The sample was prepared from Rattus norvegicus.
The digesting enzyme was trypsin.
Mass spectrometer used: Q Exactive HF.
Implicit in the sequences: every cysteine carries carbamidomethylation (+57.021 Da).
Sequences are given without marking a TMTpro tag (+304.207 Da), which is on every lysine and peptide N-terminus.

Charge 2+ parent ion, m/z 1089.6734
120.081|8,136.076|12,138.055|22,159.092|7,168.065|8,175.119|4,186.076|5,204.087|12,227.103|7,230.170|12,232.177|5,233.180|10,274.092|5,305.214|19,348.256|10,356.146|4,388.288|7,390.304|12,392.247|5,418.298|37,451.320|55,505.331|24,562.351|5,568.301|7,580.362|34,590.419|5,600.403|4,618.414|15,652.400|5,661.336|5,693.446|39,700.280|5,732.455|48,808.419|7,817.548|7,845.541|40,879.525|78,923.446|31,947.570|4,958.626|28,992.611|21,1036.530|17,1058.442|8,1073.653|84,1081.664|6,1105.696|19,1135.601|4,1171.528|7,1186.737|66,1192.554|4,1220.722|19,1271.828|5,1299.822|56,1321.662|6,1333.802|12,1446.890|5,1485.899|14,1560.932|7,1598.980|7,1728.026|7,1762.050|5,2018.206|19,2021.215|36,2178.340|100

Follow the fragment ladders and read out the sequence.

The precursor appears at m/z 1089.6734 with charge 2+; its neutral mass is 2177.332 Da.

y series, C-terminal end first, starting from the mass of water plus a proton (19.018):
y1 451.320: +432.302 = K(+304.21)
y2 580.362: +129.042 = E
y3 693.446: +113.084 = L/I
y4 879.525: +186.079 = W
y5 992.611: +113.086 = L/I
y6 1105.696: +113.085 = L/I
y7 1220.722: +115.026 = D
y8 1333.802: +113.080 = L/I
y9 1446.890: +113.088 = L/I
y10 1560.932: +114.042 = N
From the final y ion to the full peptide (MH+): 617.41 = a gap (residues unknown)

b series read N-terminus first; origin at a proton (1.007):
b1 418.298: +417.291 = L/I with the terminal +304.21
b2 505.331: +87.033 = S
b3 618.414: +113.083 = L/I
b4 732.455: +114.041 = N
b5 845.541: +113.086 = L/I
b6 958.626: +113.085 = L/I
b7 1073.653: +115.027 = D
b8 1186.737: +113.084 = L/I
b9 1299.822: +113.085 = L/I
b10 1485.899: +186.077 = W
b11 1598.980: +113.081 = L/I
b12 1728.026: +129.046 = E
MH+ minus water minus the last b ion: 432.30 = K(+304.21)

The matched peptide is LSLNLLDLIWLEK, calculated mass 2177.332 Da. The mass differences alone cannot distinguish L from I.

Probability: 0.99
Labelled peaks: 159.092 = Imm-W, 305.214 = whole tag, 390.304 = a(1), 418.298 = b(1), 451.320 = y(1), 505.331 = b(2), 562.351 = y(2)-H2O, 580.362 = y(2), 590.419 = a(3), 600.403 = b(3)-H2O, 618.414 = b(3), 693.446 = y(3), 732.455 = b(4), 817.548 = a(5), 845.541 = b(5), 879.525 = y(4), 958.626 = b(6), 992.611 = y(5), 1073.653 = b(7), 1105.696 = y(6), 1186.737 = b(8), 1220.722 = y(7), 1271.828 = a(9), 1299.822 = b(9), 1333.802 = y(8), 1446.890 = y(9), 1485.899 = b(10), 1560.932 = y(10), 1598.980 = b(11), 1728.026 = b(12), 2178.340 = precursor